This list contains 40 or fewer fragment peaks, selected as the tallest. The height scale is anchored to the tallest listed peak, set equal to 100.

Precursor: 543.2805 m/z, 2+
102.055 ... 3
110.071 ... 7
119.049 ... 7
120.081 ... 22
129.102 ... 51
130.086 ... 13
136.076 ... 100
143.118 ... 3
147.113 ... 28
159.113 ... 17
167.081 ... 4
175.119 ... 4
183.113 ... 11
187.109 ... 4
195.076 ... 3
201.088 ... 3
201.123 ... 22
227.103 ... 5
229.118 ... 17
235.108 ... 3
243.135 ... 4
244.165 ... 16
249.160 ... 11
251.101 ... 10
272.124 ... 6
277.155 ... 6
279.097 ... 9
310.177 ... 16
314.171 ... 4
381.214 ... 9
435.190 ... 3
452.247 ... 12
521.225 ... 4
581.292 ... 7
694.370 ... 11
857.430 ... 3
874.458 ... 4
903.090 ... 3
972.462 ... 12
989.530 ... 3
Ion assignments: 136.076 Imm-Y; 129.102 y1-H2O; 147.113 y1; 201.123 a2; 229.118 b2; 310.177 y2; 130.086 y1-NH3; 452.247 y4; 972.462 y8; 249.160 internal YL-CO; 694.370 y6; 251.101 internal DY-CO; 381.214 y3; 279.097 internal DY; 581.292 y5; 277.155 internal YL; 272.124 internal EAA; 314.171 internal LEA; 243.135 internal LE; 521.225 internal DYLE; 857.430 y7; 102.055 Imm-E; 235.108 internal AY; 435.190 internal EAAY; 201.088 internal EA
Sequences that fit:
- IDYLEAAYK (prob. 0.99)
Chemical formula: C51H76N10O16 | Precursor mass error: +2.2 ppm | Source protein: Aminopeptidase (TPE_0456, S5ZK53) | Residues: 84-92 | Precursor neutral mass: 1084.546 Da | Order not fixed by the main ion series: none

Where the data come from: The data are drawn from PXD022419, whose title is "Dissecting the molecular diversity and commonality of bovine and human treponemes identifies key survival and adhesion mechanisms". Recorded for this sample: organism: Treponema pedis; material: cell pellet. Enzyme used for proteolysis: trypsin. These spectra were measured on Q Exactive.